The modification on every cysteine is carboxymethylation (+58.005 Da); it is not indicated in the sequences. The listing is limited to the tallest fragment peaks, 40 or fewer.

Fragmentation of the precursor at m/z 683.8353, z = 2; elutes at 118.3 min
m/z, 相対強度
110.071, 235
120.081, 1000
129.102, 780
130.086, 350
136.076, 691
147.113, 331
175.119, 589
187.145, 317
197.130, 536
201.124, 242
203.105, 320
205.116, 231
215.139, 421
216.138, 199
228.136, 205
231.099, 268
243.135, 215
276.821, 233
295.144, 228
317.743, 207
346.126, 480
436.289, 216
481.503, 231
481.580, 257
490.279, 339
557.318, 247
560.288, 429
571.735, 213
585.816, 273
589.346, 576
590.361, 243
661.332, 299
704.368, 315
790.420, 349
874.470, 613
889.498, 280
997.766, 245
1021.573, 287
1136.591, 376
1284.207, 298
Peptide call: TEDFGLDVPAFR (prob. 0.99)
PTMs: none; Formula: C62H91N15O20; Calculated mass: 1365.6565 Da; Precursor mass error: -0.3 ppm; Bonds covered: 7 of 11; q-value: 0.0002; Species: Homo sapiens; Observed mass: 1365.656 Da; Order not fixed by the main ion series: T1-E2, G5-L6, P9-F11
Peak identities: 120.081 immonium F, 175.119 y1+, 203.105 a2+, 231.099 b2+, 346.126 b3+, 490.279 y4+, 560.288 y10-NH3++, 589.346 y5+, 704.368 y6+, 874.470 y8+, 1136.591 y10+

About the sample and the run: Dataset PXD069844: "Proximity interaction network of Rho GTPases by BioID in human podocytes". Origin (species): Homo sapiens. Digestion enzyme: trypsin. Instrument = Orbitrap Fusion.